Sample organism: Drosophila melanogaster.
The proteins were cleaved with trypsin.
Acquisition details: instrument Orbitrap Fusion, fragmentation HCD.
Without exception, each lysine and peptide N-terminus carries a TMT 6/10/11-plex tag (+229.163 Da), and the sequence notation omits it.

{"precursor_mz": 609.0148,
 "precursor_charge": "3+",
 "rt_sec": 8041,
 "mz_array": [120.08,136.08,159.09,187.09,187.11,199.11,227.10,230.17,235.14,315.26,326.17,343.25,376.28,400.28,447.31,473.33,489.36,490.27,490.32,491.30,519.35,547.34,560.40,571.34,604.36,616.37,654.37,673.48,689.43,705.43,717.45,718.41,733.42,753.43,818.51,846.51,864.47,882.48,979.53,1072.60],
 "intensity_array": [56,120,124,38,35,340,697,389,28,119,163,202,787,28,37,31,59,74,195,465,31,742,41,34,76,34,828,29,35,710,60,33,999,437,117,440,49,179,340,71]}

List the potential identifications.
IFGWIPEVYDK (confidence 99%)

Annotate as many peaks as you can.
y1+ 376.28
y2+ 491.30
y3+ 654.37
y4+ 753.43
y5+ 882.48
y6+ 979.53
y6++ 490.27
b1+ 343.25
b2+ 490.32
b3+ 547.34
b4+ 733.42
b5+ 846.51
b7+ 1072.60
y5-H2O+ 864.47
a1+ 315.26
a3+ 519.35
a4+ 705.43
a5+ 818.51
internal-PE-CO 199.11
internal-PE 227.10
internal-PEV 326.17
Imm-F 120.08
Imm-Y 136.08
Imm-W 159.09
tag ion 230.17

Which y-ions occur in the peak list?
y1, y2, y3, y4, y5 and y6.